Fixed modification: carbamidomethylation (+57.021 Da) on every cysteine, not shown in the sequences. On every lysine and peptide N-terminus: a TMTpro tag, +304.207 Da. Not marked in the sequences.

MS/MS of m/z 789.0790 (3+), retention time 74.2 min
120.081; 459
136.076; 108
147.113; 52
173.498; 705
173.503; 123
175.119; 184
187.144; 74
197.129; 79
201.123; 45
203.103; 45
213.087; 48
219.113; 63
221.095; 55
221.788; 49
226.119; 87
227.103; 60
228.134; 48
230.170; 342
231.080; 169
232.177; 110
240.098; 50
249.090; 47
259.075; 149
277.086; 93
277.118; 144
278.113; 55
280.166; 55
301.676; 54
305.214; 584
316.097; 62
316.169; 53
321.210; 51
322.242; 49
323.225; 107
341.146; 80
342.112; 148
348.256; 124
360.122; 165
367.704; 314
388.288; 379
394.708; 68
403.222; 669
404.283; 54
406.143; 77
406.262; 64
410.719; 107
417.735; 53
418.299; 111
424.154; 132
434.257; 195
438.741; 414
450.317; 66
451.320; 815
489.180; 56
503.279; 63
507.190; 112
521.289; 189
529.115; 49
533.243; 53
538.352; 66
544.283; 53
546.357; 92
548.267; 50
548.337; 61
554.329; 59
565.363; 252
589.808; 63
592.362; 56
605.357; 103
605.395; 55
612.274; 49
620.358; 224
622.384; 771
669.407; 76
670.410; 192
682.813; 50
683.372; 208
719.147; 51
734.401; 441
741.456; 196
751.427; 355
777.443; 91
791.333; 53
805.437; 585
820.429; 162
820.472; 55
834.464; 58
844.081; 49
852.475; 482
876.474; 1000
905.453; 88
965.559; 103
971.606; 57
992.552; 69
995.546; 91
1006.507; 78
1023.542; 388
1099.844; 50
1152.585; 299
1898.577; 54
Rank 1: ESVNAAFEM[Oxidation]TLTEGNK (99%)
Chemical formula: C89[13C]14H167N21[15N]4O35S | Calculated mass: 2364.2128 Da | Error: +1.0 ppm | Bond coverage: 14 of 15 | Source protein: Enoyl-CoA hydratase, mitochondrial (Echs1, P14604) | Organism: Rattus norvegicus | Measured neutral mass: 2364.215 Da | Residues the ladder does not order: M9-T10
Assigned peaks: Imm-F at 120.081, internal AF at 219.113, internal M[Oxidation]T-CO at 221.095, internal M[Oxidation]T-H2O at 231.080, internal M[Oxidation]T at 249.090, internal EM[Oxidation]-H2O at 259.075, internal EM[Oxidation] at 277.086, internal FE at 277.118, cleaved tag at 305.214, y4-NH3 2+ at 367.704, internal FEM[Oxidation]-H2O at 406.143, a1 at 406.262, y5-H2O 2+ at 417.735, internal FEM[Oxidation] at 424.154, b1 at 434.257, y1 at 451.320, b2-H2O at 503.279, b2 at 521.289, y2-NH3 at 548.337, y2 at 565.363, a3 at 592.362, y3-NH3 at 605.357, b3 at 620.358, y3 at 622.384, b4 at 734.401, y4 at 751.427, a5 at 777.443, b5 at 805.437, y5-H2O at 834.464, y5 at 852.475, b6 at 876.474, y6 at 965.559, a7 at 995.546, b7 at 1023.542, b8 at 1152.585

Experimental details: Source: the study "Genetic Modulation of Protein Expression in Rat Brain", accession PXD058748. Organism(s): Rattus norvegicus. Experimental condition: material: whole brain. Enzymatic digestion was performed using trypsin. Fragmentation: HCD; instrument: Orbitrap Fusion.